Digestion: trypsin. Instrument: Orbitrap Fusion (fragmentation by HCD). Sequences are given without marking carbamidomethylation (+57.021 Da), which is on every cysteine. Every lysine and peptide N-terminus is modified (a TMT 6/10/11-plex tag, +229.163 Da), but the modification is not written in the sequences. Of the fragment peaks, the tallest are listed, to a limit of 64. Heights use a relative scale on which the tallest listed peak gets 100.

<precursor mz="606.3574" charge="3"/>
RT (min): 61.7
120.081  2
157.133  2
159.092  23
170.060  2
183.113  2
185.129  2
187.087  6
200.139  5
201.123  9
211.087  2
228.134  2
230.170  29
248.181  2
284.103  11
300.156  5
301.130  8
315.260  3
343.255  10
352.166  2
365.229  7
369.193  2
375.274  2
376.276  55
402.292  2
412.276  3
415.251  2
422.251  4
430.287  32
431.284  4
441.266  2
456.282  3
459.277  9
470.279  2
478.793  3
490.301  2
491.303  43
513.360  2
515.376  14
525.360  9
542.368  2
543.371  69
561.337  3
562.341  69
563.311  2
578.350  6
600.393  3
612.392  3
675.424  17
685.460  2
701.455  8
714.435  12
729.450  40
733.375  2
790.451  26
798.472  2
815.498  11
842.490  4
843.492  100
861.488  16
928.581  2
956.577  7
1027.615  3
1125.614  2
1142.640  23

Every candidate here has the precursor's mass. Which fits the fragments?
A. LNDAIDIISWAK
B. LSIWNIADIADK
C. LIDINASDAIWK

B (LSIWNIADIADK).

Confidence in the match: confident
Peak assignments:
- 843.492: b5
- 543.371: b3
- 562.341: y3
- 376.276: y1
- 491.303: y2
- 729.450: b4
- 430.287: b2
- 230.170: tag ion
- 790.451: y5
- 1142.640: b8
- 159.092: imm W
- 675.424: y4
- 861.488: y6
- 515.376: a3
- 815.498: a5
- 343.255: b1
- 201.123: internal-SI
- 525.360: b3-H2O
- 301.130: internal-WN
- 701.455: a4
- 956.577: b6
- 300.156: internal-IAD
- 200.139: internal-NI-CO
- 315.260: a1
- 412.276: b2-H2O
- 1027.615: b7
- 1125.614: b8-NH3
- 157.133: internal-IA-CO
- 928.581: a6
- 183.113: internal-SI-H2O
- 402.292: a2
- 185.129: internal-IA
- 228.134: internal-NI